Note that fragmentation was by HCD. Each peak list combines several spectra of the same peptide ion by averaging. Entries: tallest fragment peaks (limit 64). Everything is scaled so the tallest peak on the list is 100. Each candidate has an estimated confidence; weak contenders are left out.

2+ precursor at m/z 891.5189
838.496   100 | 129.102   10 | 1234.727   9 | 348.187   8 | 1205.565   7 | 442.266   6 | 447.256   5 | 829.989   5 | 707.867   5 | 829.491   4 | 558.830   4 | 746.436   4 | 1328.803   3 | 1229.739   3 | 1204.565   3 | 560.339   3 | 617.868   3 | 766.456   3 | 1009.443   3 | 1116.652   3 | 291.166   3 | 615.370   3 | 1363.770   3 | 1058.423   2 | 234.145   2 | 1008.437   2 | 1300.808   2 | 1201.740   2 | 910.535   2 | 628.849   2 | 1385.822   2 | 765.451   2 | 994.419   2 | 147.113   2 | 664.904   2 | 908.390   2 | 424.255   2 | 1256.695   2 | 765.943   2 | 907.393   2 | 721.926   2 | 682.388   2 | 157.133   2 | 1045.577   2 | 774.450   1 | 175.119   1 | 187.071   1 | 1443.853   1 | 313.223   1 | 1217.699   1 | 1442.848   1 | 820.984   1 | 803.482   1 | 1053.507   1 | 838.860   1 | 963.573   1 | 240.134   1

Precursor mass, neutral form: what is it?
1781.023 Da, the result of (m/z minus 1.00728) times 2.

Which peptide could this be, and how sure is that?
ALKEPARPM[+15.9949]VA[+42.0470]IVGGSK
Match probability: 0.98

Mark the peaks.
y1 at 147.113 | y2 at 234.145 | y3 at 291.166 | y4 at 348.187 | y5 at 447.256 | y6 at 560.339 | b3 at 313.223 | b4 at 442.266 | b7 at 766.456 | b14++ at 746.436 | y1-H2O at 129.102 | b4-H2O at 424.255 | b15-H2O++ at 765.943 | a2 at 157.133

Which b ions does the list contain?
b3, b4, b7 and b14.

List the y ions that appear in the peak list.
y1, y2, y3, y4, y5 and y6.

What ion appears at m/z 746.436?
You are looking at b14++ at m/z 746.436, which corresponds to the first 14 residues (ALKEPARPMVAIVG), charge 2+.

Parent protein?
Phosphoglycerate kinase (pgk, P0A799), residues 177 to 193.